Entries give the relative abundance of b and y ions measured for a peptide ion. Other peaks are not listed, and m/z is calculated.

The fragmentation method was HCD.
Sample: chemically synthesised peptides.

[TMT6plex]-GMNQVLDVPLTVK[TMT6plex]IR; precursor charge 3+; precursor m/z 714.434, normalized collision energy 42
	picco 175.119: 26 = y1
	picco 287.192: 16 = b1
	picco 288.203: 5 = y2
	picco 372.768: 2 = y4++
	picco 418.232: 34 = b2
	picco 423.292: 4 = y5++
	picco 479.834: 4 = y6++
	picco 528.361: 60 = y7++
	picco 532.275: 43 = b3
	picco 577.895: 33 = y8++
	picco 645.461: 6 = y3
	picco 660.334: 100 = b4
	picco 744.529: 6 = y4
	picco 759.402: 39 = b5
	picco 845.577: 12 = y5
	picco 872.486: 8 = b6
	picco 958.661: 12 = y6
	picco 987.513: 82 = b7
	picco 1055.714: 60 = y7
	picco 1086.582: 6 = b8
	picco 1154.782: 11 = y8
	picco 1269.809: 10 = y9
	picco 1382.893: 6 = y10

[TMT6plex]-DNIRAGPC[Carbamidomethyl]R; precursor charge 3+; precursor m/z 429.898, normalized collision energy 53
	picco 175.119: 100 = y1
	picco 335.150: 12 = y2
	picco 345.197: 83 = b1
	picco 364.716: 32 = b4++
	picco 400.235: 6 = b5++
	picco 428.746: 9 = b6++
	picco 432.202: 6 = y3
	picco 459.240: 81 = b2
	picco 489.224: 22 = y4
	picco 560.261: 29 = y5
	picco 572.324: 15 = b3

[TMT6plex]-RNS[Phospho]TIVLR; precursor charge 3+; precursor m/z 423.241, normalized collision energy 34
	picco 175.119: 91 = y1
	picco 193.639: 33 = b1++
	picco 194.139: 7 = y3++
	picco 250.661: 32 = b2++
	picco 288.203: 33 = y2
	picco 334.160: 5 = b3++
	picco 386.271: 6 = b1
	picco 387.271: 100 = y3
	picco 441.226: 6 = b5++
	picco 490.760: 7 = b6++
	picco 500.355: 50 = y4
	picco 601.403: 35 = y5

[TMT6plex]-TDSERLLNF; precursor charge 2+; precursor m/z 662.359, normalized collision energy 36
	picco 166.086: 14 = y1
	picco 280.129: 21 = y2
	picco 331.218: 18 = b1
	picco 393.213: 3 = y3
	picco 396.224: 4 = y6++
	picco 409.714: 63 = b5++
	picco 446.245: 96 = b2
	picco 466.256: 14 = b6++
	picco 522.798: 30 = b7++
	picco 533.277: 38 = b3
	picco 579.819: 47 = b8++
	picco 791.441: 10 = y6
	picco 818.421: 4 = b5
	picco 878.473: 100 = y7
	picco 931.505: 5 = b6
	picco 993.500: 26 = y8
	picco 1044.589: 3 = b7

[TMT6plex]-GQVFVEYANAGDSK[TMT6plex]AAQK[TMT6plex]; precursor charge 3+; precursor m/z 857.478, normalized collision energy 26
	picco 287.192: 2 = b1
	picco 376.276: 12 = y1
	picco 415.250: 10 = b2
	picco 502.337: 3 = y5++
	picco 504.334: 6 = y2
	picco 514.319: 13 = b3
	picco 545.853: 100 = y6++
	picco 575.371: 8 = y3
	picco 603.366: 4 = y7++
	picco 631.877: 9 = y8++
	picco 646.409: 8 = y4
	picco 661.387: 11 = b4
	picco 667.396: 6 = y9++
	picco 724.417: 9 = y10++
	picco 759.936: 7 = y11++
	picco 760.456: 13 = b5
	picco 841.467: 17 = y12++
	picco 889.498: 14 = b6
	picco 905.989: 16 = y13++
	picco 955.523: 10 = y14++
	picco 963.012: 11 = b14++
	picco 998.531: 9 = b15++
	picco 1029.057: 20 = y15++
	picco 1034.049: 8 = b16++
	picco 1052.561: 4 = b7
	picco 1078.591: 8 = y16++
	picco 1090.698: 3 = y6
	picco 1098.078: 9 = b17++
	picco 1123.599: 4 = b8
	picco 1142.620: 3 = y17++
	picco 1237.641: 3 = b9
	picco 1262.747: 3 = y8
	picco 1308.679: 4 = b10
	picco 1480.727: 19 = b12

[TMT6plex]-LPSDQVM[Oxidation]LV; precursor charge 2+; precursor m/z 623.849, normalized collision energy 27
	picco 231.170: 55 = y2
	picco 343.254: 21 = b1
	picco 378.206: 41 = y3
	picco 477.274: 5 = y4
	picco 527.339: 7 = b3
	picco 642.366: 19 = b4
	picco 770.425: 100 = b5
	picco 869.493: 93 = b6
	picco 904.444: 3 = y8
	picco 1016.528: 72 = b7